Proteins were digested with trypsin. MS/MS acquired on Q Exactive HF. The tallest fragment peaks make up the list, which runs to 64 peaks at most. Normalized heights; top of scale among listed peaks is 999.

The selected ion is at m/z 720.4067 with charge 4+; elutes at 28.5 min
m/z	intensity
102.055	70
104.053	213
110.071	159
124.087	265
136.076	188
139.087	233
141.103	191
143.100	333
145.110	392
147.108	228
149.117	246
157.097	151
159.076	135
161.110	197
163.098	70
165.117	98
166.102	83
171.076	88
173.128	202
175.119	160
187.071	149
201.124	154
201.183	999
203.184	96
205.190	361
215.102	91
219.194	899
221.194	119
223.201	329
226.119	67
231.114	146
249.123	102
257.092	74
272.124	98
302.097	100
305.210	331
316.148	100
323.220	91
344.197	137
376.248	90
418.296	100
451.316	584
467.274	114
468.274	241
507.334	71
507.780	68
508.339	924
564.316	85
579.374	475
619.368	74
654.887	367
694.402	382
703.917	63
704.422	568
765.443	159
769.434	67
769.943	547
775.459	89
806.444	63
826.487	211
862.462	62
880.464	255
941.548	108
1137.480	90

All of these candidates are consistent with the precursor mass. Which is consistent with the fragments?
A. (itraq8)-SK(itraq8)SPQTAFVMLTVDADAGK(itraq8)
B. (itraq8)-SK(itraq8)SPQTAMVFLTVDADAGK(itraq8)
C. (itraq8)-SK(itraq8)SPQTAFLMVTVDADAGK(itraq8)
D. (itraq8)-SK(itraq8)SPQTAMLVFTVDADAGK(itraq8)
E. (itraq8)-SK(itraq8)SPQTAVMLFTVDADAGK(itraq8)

E fits best.

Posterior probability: 99%
Ion assignments: imm(M) = 104.053, int. DAD = 302.097, tag ion = 305.210, int. TVD = 316.148, int. VML = 344.197, y1 = 451.316, y2 = 508.339, y3 = 579.374, b6++ = 619.368, b7++ = 654.887, y4 = 694.402, b8++ = 704.422, y5 = 765.443, b9++ = 769.943, b10++ = 826.487, y6-H2O = 862.462, y6 = 880.464